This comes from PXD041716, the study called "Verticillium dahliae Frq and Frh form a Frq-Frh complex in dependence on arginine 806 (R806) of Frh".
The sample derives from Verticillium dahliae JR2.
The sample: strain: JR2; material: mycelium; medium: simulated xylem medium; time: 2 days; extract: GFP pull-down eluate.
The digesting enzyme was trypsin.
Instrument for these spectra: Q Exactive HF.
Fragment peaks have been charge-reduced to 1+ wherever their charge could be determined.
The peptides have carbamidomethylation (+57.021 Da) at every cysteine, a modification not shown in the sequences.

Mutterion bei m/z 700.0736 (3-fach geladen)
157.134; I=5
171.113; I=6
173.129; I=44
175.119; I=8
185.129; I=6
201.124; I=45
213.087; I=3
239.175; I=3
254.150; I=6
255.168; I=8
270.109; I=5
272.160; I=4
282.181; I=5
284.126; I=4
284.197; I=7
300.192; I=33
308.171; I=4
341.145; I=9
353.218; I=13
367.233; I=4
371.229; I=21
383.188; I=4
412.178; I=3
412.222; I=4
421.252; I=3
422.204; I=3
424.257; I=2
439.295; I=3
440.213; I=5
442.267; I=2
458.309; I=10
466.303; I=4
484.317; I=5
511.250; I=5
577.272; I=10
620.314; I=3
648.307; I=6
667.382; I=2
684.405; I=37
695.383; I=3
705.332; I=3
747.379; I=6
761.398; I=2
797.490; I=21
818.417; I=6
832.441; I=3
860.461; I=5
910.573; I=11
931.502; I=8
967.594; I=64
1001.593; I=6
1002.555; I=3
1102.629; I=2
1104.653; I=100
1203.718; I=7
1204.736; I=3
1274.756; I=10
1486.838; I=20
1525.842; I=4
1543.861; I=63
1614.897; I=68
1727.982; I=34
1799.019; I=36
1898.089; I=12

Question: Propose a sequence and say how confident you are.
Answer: SLVALAGPDAVHGIIPEALVR 0.99

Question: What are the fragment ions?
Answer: {"y1": 175.119, "y4": 458.309, "y6": 684.405, "y7": 797.490, "y8": 910.573, "y9": 967.594, "y10": 1104.653, "y11": 1203.718, "y12": 1274.756, "y14": 1486.838, "y15": 1543.861, "y16": 1614.897, "y17": 1727.982, "y18": 1799.019, "y19": 1898.089, "b2": 201.124, "b3": 300.192, "b4": 371.229, "b5": 484.317, "y6-NH3": 667.382, "y15-H2O": 1525.842, "b3-H2O": 282.181, "b4-H2O": 353.218, "b5-H2O": 466.303, "a2": 173.129, "internal AL-CO": 157.134, "internal VA": 171.113, "internal AL": 185.129, "internal PD": 213.087, "internal GPD": 270.109, "internal PDA": 284.126, "internal LVA": 284.197, "internal AVH": 308.171, "internal AGPD": 341.145, "internal PDAVHG": 577.272}